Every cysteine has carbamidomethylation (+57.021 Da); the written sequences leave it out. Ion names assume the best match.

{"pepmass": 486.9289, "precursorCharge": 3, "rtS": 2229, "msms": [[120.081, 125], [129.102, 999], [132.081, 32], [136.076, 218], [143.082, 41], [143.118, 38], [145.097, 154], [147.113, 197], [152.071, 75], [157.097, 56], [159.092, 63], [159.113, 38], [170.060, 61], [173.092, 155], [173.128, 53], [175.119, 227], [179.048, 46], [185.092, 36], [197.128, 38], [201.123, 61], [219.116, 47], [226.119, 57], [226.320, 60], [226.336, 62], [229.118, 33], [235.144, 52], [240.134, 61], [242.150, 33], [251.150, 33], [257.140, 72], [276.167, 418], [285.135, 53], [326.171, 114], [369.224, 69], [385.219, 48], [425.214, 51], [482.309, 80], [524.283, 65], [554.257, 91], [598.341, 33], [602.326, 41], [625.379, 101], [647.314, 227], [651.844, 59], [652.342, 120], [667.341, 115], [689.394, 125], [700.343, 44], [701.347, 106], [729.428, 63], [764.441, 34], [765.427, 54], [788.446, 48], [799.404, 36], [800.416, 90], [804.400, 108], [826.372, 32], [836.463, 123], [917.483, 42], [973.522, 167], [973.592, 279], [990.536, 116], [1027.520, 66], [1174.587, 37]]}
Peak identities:
y1: 175.119
y2: 276.167
y4: 554.257
y5: 667.341
y6: 804.400
y7: 917.483
y9: 1174.587
y10++: 651.844
b2: 157.097
b5-H2O: 524.283
a2: 129.102
imm Y: 136.076
Leading candidate: GVKEQLHLYDTR, 0.99
Mods: none; Calculated monoisotopic mass: 1457.7627 Da; Precursor error: +1.5 ppm; Bond coverage: 8 of 11; Organism: Rattus norvegicus; Neutral mass: 1457.765 Da; Order not shown by the fragments: G1-V2, E4-Q5, Y9-D10

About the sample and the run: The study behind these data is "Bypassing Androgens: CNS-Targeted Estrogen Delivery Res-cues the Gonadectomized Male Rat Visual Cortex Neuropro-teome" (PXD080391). organism=Rattus norvegicus. The peptides result from digestion with trypsin. Tandem mass spectra were obtained on Orbitrap Exploris 480.